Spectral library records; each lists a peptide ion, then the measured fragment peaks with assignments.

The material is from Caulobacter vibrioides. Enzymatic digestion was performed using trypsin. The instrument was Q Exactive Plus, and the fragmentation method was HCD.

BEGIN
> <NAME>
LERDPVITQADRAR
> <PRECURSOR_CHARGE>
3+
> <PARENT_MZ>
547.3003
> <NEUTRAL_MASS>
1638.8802
115.086 [4]
129.103 [16]
136.076 [51]
158.092 [2] (y1-NH3)
169.134 [4] (internal-PV-CO)
173.058 [2]
175.119 [29] (y1)
193.097 [100]
197.129 [5] (internal-PV)
201.632 [48] (y3^2)
215.139 [9] (a2)
221.092 [22]
243.134 [3] (b2)
246.157 [4] (y2)
255.110 [3]
256.140 [11]
278.114 [5]
292.162 [3]
327.177 [31]
341.699 [23]
399.236 [3] (b3)
409.218 [5] (y7^2)
417.246 [5]
430.268 [3]
440.262 [17]
465.759 [6] (y8^2)
466.590 [18] (y12^3)
500.259 [3] (y4-NH3)
514.262 [30] (b4)
532.966 [9]
535.622 [9]
541.299 [5] (parent-H2O^3)
541.625 [19] (parent-NH3^3)
555.291 [21]
563.819 [65] (y10^2)
571.295 [10] (y5-NH3)
611.318 [5] (b5)
621.336 [10] (y11^2)
666.316 [3]
682.389 [3] (a6)
683.349 [15]
683.877 [3]
684.341 [4]
690.871 [3] (y12-NH3^2)
697.881 [3] (b12^2)
698.374 [5] (y6-H2O)
699.356 [9] (y6-NH3)
701.355 [3]
710.382 [34] (b6)
733.391 [4] (b13^2)
742.899 [5]
755.396 [11] (y13-NH3^2)
798.374 [5]
799.406 [3]
800.402 [17] (y7-NH3)
823.466 [9] (b7)
855.394 [39]
873.411 [14]
913.488 [4] (y8-NH3)
1238.644 [11] (b11)
1518.658 [3]
END
How sure: very strong

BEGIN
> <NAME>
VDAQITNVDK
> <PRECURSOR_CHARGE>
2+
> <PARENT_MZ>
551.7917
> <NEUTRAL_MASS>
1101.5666
84.045 [3] (immonium Q-NH3)
84.081 [7] (immonium K-NH3)
86.092 [2]
86.097 [36] (immonium L/I)
87.056 [3] (immonium N)
89.071 [6]
101.071 [10] (immonium Q)
107.050 [2]
110.072 [34]
112.087 [6]
115.087 [22]
129.102 [8] (y1-H2O)
136.076 [66]
143.081 [8]
143.118 [2]
147.113 [5] (y1)
157.133 [2]
158.092 [3]
159.075 [2]
159.091 [2]
167.093 [3]
169.097 [16]
175.119 [25]
183.076 [5]
186.087 [3]
187.071 [3]
187.107 [18] (a2)
195.087 [5]
200.103 [11]
207.112 [6]
215.103 [38] (b2)
216.101 [9]
228.310 [2]
233.092 [2]
253.093 [8]
254.160 [2]
255.144 [5]
262.139 [9] (y2)
272.171 [100]
278.113 [6]
285.154 [3]
286.139 [5] (b3)
303.165 [3]
311.170 [3]
315.130 [6] (internal-DAQ)
333.087 [2]
361.209 [3] (y3)
470.146 [7]
475.250 [3] (y4)
527.165 [6]
544.275 [3]
576.296 [11] (y5)
577.301 [12]
608.302 [2]
689.381 [7] (y6)
690.385 [16]
695.807 [3]
724.314 [3]
759.837 [2]
801.414 [2]
818.437 [2]
889.479 [11]
897.516 [2]
1004.506 [11]
END
How sure: very strong